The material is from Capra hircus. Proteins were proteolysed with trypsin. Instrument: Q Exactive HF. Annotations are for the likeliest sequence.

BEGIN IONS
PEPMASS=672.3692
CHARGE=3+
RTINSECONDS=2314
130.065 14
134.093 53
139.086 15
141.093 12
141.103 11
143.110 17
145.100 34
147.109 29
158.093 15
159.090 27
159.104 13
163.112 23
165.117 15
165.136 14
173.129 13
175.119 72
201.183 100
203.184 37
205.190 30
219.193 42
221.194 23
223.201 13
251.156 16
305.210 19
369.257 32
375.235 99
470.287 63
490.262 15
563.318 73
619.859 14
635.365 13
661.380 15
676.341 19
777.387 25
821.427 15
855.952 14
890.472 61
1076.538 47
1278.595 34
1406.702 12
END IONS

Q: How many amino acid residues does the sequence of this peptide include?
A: 12 residues in total.

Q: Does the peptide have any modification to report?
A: Yes, an iTRAQ 8-plex tag on the N-terminus, an iTRAQ 8-plex tag on K1 and deamidation on N9.

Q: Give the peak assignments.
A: y1 at 175.12, y3 at 375.24, y4 at 490.26, y5 at 676.34, y6 at 777.39, y7 at 890.47, y9 at 1076.54, y11 at 1278.60, b1^2 at 369.26, b3^2 at 470.29, b5^2 at 563.32, b6^2 at 619.86, y1-17 at 158.09, b7-18^2 at 661.38, b10-17^2 at 855.95, immonium W at 159.09, tag ion at 305.21

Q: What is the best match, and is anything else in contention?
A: [+304.2054]-K[+304.2054]SDADLTWN[+0.9840]SLR
Confidence: confident